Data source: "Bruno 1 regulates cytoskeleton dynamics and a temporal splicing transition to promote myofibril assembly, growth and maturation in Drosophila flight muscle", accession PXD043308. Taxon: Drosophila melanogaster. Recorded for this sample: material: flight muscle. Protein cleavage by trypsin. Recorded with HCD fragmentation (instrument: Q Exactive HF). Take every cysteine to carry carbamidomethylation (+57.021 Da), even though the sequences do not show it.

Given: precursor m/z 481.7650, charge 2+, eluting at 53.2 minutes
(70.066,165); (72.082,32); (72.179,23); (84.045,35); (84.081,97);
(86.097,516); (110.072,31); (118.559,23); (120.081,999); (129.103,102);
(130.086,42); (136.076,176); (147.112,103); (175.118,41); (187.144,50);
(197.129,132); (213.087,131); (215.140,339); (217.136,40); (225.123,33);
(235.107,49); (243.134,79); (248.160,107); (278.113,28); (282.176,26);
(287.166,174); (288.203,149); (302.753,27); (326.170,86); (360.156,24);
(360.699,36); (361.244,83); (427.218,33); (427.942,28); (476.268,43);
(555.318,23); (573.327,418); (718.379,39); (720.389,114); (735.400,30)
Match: ELFPDITK
ID confidence: 99%
PTMs: none
Formula: C45H71N9O14
Explained intensity: 80%
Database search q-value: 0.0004
Precursor neutral mass: 961.515 Da
Stretches of unproven order: E1-L2
Explained peaks: 147.112 -> y1 | 248.160 -> y2 | 361.244 -> y3 | 476.268 -> y4 | 573.327 -> y5 | 287.166 -> y5++ | 720.389 -> y6 | 360.699 -> y6++ | 243.134 -> b2 | 129.103 -> y1-H2O | 130.086 -> y1-NH3 | 555.318 -> y5-H2O | 225.123 -> b2-H2O | 215.140 -> a2 | 213.087 -> internal PD | 326.170 -> internal PDI | 360.156 -> internal FPD | 427.218 -> internal PDIT | 70.066 -> Imm-P | 84.045 -> Imm-E-H2O | 84.081 -> Imm-K-NH3 | 86.097 -> Imm-L/I | 120.081 -> Imm-F